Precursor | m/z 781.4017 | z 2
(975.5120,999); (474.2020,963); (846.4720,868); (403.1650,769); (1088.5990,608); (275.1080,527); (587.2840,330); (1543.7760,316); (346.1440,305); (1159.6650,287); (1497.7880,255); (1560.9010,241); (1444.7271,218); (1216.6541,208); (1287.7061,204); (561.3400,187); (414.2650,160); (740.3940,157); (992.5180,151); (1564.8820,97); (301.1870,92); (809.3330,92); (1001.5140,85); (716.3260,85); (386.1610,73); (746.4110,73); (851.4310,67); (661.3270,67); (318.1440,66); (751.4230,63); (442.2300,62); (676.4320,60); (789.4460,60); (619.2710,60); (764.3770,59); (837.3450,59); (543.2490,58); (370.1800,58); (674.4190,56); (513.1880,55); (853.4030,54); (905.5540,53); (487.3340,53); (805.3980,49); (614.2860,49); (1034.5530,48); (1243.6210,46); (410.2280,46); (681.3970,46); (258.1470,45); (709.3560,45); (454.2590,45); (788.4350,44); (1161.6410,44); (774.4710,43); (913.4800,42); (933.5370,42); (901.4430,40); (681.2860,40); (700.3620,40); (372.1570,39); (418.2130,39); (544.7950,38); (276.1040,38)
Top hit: (fo)-VM(ox)AGALEGDIFIGPK
Reliability: 0.55
Alternative assignments: (fo)-VM(ox)AGALEGDLFIGPK (prob. 0.35)
Leucine and isoleucine cannot be told apart here.
Peak identities for the leading candidate:
301.1870	y3
414.2650	y4
561.3400	y5
674.4190	y6
789.4460	y7
846.4720	y8
975.5120	y9
1088.5990	y10
544.7950	y10++
1216.6541	y12
1287.7061	y13
275.1080	b2
346.1440	b3
403.1650	b4
474.2020	b5
587.2840	b6
716.3260	b7
709.3560	y14-NH3++
1243.6210	b12-H2O
318.1440	a3

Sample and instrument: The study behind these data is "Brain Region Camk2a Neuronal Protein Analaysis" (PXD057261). In terms of species, the sample is from Mus musculus. The sample: extract: BONCAT-labelled protein enrichment (DBCO beads). Peptides were generated by digestion with trypsin. Tandem mass spectra were obtained on timsTOF Pro.